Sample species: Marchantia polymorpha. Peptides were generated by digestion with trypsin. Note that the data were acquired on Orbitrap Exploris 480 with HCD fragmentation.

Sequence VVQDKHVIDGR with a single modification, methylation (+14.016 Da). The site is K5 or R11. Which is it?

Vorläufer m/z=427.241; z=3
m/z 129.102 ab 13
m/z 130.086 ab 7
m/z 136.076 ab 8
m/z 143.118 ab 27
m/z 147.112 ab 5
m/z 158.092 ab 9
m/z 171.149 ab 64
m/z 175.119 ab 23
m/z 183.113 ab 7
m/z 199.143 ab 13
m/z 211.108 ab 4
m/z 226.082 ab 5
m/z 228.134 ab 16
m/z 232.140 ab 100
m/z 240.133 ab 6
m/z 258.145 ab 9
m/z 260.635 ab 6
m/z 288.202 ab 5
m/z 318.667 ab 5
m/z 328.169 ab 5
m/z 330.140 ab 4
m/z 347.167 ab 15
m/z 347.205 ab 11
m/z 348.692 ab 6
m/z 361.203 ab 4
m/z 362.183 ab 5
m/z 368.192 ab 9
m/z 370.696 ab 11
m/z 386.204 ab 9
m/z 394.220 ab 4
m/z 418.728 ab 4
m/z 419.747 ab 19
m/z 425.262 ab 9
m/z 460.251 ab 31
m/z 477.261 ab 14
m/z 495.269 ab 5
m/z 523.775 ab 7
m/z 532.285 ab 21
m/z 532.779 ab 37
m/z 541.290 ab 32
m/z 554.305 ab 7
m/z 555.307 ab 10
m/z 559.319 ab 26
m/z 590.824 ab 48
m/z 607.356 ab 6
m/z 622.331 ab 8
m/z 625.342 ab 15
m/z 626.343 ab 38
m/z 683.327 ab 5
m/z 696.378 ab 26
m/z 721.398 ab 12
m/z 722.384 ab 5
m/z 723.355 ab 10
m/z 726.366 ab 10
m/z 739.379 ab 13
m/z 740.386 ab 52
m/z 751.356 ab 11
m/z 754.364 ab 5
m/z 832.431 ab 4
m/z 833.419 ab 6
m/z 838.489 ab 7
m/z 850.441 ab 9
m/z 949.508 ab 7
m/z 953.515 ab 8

The residue carrying it is K5: VVQDK[Methyl]HVIDGR. K5 fits y2 at 232.140, y4 at 460.251 and y6 at 696.378; the alternative, R11, fails to.

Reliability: 90%
Annotated peaks: 232.140 = y2, 171.149 = a2, 590.824 = y10++, 532.779 = y9-NH3++, 541.290 = y9++, 460.251 = y4, 696.378 = y6, 559.319 = y5, 175.119 = y1, 532.285 = y9-H2O++, 419.747 = y7++, 228.134 = internal VQ, 347.167 = y3, 477.261 = y8++, 199.143 = b2, 721.398 = b6, 158.092 = y1-NH3, 258.145 = internal DK[Methyl], 386.204 = internal QDK[Methyl], 953.515 = y8, 838.489 = y7, 348.692 = y6++, 361.203 = b6++, 330.140 = y3-NH3, 394.220 = y10+++